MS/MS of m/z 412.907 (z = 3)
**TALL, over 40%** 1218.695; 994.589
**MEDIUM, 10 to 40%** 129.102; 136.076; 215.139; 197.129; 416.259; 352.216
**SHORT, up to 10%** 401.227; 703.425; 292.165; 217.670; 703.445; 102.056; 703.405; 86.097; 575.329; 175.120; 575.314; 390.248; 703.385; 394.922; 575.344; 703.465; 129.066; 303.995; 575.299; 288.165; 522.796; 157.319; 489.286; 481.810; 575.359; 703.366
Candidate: EIYKKGQSKR (very strong, 99%)
Mods: none
Formula: C54H93N17O16
Theoretical neutral mass: 1235.6986 Da
Cleavages seen: 6 of 9
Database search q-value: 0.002
Protein match: Nucleolar GTP-binding protein 2 (GNL2, Q13823)
Position in protein: 196-205
Organism: Homo sapiens
Measured neutral mass: 1235.699 Da
Order not shown by the fragments: E1-I2, G6-Q7, S8-K9
Labelled peaks:
| m/z | ion |
|---|---|
| 175.120 | y1 |
| 390.248 | y3 |
| 575.329 | y5 |
| 288.165 | y5^2 |
| 703.425 | y6 |
| 352.216 | y6^2 |
| 416.259 | y7^2 |
| 994.589 | y8 |
| 489.286 | y8-17^2 |
| 522.796 | b9-18^2 |
| 102.056 | a1 |
| 215.139 | a2 |
| 292.165 | internal YK |
| 86.097 | imm(L/I) |
| 136.076 | imm(Y) |

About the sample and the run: Organism(s): Homo sapiens. Recorded for this sample: extract: MHC class I immunoprecipitated peptides. Protease digestion: not performed. The spectra were recorded on orbitrap.